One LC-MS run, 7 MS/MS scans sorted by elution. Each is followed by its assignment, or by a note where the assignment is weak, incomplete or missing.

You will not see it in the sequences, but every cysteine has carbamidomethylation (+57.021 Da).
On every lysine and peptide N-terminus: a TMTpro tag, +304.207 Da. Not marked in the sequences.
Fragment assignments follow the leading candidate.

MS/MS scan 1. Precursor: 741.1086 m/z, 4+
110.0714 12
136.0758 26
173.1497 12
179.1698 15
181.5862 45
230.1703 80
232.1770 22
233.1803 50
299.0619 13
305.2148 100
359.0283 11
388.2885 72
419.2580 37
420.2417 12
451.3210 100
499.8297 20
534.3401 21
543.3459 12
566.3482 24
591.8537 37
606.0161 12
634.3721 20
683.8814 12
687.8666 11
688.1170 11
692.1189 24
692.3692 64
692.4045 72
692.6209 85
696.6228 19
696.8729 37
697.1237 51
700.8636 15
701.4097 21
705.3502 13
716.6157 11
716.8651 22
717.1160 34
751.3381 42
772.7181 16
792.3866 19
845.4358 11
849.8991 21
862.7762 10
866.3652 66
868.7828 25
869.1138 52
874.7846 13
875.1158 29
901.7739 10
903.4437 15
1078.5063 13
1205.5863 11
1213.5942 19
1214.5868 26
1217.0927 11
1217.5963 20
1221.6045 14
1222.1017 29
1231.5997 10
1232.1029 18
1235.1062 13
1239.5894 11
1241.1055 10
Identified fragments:
y1	451.3210
y2	566.3482
y3^2	499.8297
b1	419.2580
b4	751.3381
b5	866.3652
y4-98^2	534.3401
y5-98^2	591.8537
b9-98^2	792.3866
b10-98^2	849.8991
parent-98^4	716.6157
whole tag	305.2148
parent-98^4 iso1	716.8651
parent-98^4 iso2	717.1160
Sequence: NGCDDTKS(+79.97)DDS(+79.97)KDK (more likely than not) / NGCDDT(+79.97)KSDDS(+79.97)KDK (less likely)

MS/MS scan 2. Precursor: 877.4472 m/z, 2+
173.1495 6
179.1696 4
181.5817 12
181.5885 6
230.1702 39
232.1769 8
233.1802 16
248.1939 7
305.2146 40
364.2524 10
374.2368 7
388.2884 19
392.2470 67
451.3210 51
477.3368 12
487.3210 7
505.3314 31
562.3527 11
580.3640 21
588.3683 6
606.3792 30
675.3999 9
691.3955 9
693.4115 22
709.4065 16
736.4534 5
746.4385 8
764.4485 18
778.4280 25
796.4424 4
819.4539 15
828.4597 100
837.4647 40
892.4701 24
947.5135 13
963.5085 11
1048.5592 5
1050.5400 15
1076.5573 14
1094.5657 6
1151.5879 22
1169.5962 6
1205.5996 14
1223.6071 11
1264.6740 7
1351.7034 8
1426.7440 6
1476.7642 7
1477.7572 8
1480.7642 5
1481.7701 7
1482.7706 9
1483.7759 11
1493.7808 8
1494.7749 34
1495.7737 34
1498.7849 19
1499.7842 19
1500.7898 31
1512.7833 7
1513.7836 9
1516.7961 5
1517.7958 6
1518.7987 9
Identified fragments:
y1	451.3210
y2	580.3640
y3	709.4065
b1	392.2470
b2	505.3314
b3	606.3792
b4	693.4115
b5	764.4485
y2-18	562.3527
y3-18	691.3955
y4-98	778.4280
y5-98	892.4701
y6-98	963.5085
y7-98	1050.5400
y8-98	1151.5879
y9-98	1264.6740
b2-18	487.3210
b3-18	588.3683
b4-18	675.3999
b5-18	746.4385
b7-98	947.5135
b8-98	1076.5573
b9-98	1205.5996
a1	364.2524
a2	477.3368
a5	736.4534
parent-98^2	828.4597
whole tag	305.2146
Sequence: SITSANS(+79.97)EEK (almost certain)
Precursor mass error: +0.4 ppm

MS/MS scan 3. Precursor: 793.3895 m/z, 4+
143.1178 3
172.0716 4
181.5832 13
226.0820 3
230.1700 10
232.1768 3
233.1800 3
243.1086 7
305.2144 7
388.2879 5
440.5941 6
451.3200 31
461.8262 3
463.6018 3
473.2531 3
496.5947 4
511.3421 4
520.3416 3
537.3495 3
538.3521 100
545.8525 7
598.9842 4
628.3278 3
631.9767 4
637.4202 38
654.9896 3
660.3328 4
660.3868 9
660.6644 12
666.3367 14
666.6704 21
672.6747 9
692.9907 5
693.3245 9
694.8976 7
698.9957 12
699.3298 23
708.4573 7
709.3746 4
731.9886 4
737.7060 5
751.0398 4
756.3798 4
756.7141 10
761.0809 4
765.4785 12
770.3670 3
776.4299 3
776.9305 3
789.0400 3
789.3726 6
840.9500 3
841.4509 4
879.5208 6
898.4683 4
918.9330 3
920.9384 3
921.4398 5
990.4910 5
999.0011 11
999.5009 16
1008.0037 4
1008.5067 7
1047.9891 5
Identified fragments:
y1	451.3200
y2	538.3521
y3	637.4202
y4	708.4573
y5	765.4785
y6	879.5208
b4^2	511.3421
b7^2	709.3746
b7^3	473.2531
y2-18	520.3416
b5-98^2	545.8525
b7-98^2	660.3868
b13-98^2	1047.9891
internal NG	172.0716
internal NGA	243.1086
whole tag	305.2144
Sequence: GRKAS(+79.97)NDS(+79.97)YENSDVNGAVSK (about even) / GRKAS(+79.97)NDSYENS(+79.97)DVNGAVSK (less likely) / GRKAS(+79.97)NDSY(+79.97)ENSDVNGAVSK (less likely)

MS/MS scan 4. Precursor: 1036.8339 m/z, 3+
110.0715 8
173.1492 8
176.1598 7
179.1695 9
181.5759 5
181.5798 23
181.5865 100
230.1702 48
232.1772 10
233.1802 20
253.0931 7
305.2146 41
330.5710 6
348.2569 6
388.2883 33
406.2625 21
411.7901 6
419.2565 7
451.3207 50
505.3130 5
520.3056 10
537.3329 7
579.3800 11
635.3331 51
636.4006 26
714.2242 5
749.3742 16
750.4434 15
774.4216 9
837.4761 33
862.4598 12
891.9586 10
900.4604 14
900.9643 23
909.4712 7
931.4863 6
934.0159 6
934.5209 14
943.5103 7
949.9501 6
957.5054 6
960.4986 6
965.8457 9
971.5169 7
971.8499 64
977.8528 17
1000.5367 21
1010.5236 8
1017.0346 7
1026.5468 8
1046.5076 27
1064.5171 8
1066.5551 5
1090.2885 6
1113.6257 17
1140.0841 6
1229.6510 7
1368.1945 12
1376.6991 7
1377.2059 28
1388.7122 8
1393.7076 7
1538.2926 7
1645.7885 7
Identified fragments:
y1	451.3207
y2	579.3800
y3	636.4006
y4	750.4434
y5	837.4761
y6	1000.5367
y7	1113.6257
b1	406.2625
b2	520.3056
b3	635.3331
b4	749.3742
b5	862.4598
y11-98^2	934.0159
b6-98	931.4863
b7-98	1046.5076
imm. H	110.0715
whole tag	305.2146
Sequence: TNDNLS(+79.97)DKS(+79.97)HDIYSNGQK (almost certain)
Precursor mass error: +0.5 ppm

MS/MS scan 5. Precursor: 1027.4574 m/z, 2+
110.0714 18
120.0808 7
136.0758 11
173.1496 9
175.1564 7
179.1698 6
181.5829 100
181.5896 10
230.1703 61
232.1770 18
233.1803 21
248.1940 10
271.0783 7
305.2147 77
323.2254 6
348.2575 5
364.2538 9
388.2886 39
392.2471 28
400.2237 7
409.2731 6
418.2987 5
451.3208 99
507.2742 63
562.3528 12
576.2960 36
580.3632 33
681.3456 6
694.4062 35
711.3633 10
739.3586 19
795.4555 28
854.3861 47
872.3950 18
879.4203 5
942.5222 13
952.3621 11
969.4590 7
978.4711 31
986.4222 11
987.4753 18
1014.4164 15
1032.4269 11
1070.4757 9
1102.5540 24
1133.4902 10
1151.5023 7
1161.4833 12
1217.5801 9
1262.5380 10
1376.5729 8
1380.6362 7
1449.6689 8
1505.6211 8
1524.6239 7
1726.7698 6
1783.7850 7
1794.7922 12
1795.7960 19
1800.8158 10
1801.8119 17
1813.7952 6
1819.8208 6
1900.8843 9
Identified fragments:
y1	451.3208
y2	580.3632
y3	694.4062
y4	795.4555
y5	942.5222
y6	1102.5540
y7	1217.5801
y8	1380.6362
b1	392.2471
b2	507.2742
b5	952.3621
y2-18	562.3528
y9-98	1449.6689
b3-98	576.2960
b4-98	739.3586
b5-98	854.3861
b6-98	1014.4164
b7-98	1161.4833
b8-98	1262.5380
b9-98	1376.5729
b10-98	1505.6211
a1	364.2538
parent-98^2	978.4711
imm. F	120.0808
imm. Y	136.0758
whole tag	305.2147
Sequence: SDS(+79.97)YDCFTNEK (almost certain)
Precursor mass error: +0.3 ppm

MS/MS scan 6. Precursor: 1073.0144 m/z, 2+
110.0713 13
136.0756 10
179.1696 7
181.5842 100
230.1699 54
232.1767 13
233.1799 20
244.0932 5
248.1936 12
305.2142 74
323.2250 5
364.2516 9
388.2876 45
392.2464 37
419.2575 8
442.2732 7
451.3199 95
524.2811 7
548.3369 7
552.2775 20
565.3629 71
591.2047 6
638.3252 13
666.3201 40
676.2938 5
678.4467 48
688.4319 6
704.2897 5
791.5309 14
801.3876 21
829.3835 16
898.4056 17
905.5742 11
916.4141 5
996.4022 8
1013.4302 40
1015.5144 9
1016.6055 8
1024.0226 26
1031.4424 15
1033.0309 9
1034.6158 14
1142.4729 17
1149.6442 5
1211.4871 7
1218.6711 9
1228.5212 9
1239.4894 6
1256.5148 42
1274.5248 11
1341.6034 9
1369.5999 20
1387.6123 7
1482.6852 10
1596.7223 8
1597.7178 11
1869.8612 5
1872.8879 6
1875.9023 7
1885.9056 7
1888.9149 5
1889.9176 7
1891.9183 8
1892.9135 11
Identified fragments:
y1	451.3199
y2	565.3629
y3	678.4467
y4	791.5309
y5	905.5742
y6	1034.6158
y7	1149.6442
b1	392.2464
b2	552.2775
b3	666.3201
b4	829.3835
y2-17	548.3369
y6-18	1016.6055
y8-98	1218.6711
b5-98	898.4056
b6-98	1013.4302
b7-98	1142.4729
b8-98	1256.5148
b9-98	1369.5999
b10-98	1482.6852
b11-98	1596.7223
a1	364.2516
a2	524.2811
a3	638.3252
a4	801.3876
parent-98^2	1024.0226
internal EN	244.0932
imm. Y	136.0756
whole tag	305.2142
b11-98 iso1	1597.7178
Sequence: SCNYS(+79.97)DENILNK (almost certain)
Precursor mass error: +1.7 ppm

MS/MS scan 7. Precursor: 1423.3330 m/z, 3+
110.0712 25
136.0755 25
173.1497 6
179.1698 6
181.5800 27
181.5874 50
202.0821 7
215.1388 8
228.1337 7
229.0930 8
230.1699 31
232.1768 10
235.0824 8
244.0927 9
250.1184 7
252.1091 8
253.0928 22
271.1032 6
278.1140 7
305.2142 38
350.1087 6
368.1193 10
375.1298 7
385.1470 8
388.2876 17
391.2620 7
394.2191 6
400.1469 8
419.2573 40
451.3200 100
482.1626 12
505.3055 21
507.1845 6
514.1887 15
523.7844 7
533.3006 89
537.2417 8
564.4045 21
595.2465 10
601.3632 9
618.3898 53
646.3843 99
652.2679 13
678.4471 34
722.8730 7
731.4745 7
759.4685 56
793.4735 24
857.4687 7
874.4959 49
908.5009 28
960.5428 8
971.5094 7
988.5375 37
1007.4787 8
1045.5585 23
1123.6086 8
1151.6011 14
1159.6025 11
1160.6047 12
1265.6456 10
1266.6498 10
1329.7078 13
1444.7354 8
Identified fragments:
y1	451.3200
y2	564.4045
y3	678.4471
y4	793.4735
y5	908.5009
y6	1045.5585
y7	1159.6025
y9	1329.7078
y10	1444.7354
y10^2	722.8730
b1	419.2573
b2	533.3006
b3	646.3843
b4	759.4685
b5	874.4959
b6	988.5375
b7	1151.6011
b8	1265.6456
b5-17	857.4687
b6-17	971.5094
a1	391.2620
a2	505.3055
a3	618.3898
a4	731.4745
a6	960.5428
a7	1123.6086
internal SN	202.0821
internal IT	215.1388
internal NI	228.1337
internal NN	229.0930
internal NE	244.0927
internal NY-28	250.1184
internal NH	252.1091
internal HD	253.0928
internal NY	278.1140
internal HDD	368.1193
internal INS(+79.97)S	482.1626
internal DNYN	507.1845
imm. H	110.0712
imm. Y	136.0755
whole tag	305.2142
y7 iso1	1160.6047
b8 iso1	1266.6498
Sequence: NNIIDNYNNYDDINS(+79.97)SNEITIDGLNHDDNIK (less likely) / NNIIDNYNNYDDINSS(+79.97)NEITIDGLNHDDNIK (less likely) / NNIIDNYNNYDDINSSNEIT(+79.97)IDGLNHDDNIK (less likely) / NNIIDNYNNY(+79.97)DDINSSNEITIDGLNHDDNIK (less likely)

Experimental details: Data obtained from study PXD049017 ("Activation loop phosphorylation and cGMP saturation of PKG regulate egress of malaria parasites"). The biological material was derived from Plasmodium falciparum 3D7. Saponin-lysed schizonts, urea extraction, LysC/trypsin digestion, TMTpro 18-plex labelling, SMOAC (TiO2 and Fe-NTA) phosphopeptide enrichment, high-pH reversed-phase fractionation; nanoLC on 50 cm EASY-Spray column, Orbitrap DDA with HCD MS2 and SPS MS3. Sample details: strain: 3D7; material: schizonts; treatment: compound 2 for 2 h then washout for 15 min; extract: phosphopeptides (SMOAC TiO2 and Fe-NTA), high pH reversed-phase fraction; tmt mix: PKG-GFP control, pkg T695A and pkg T695E lines (rapamycin treated), 3 biological x 2 technical replicates; fraction: 4. The digestion used trypsin. Spectra from Orbitrap Eclipse, fragmentation method HCD.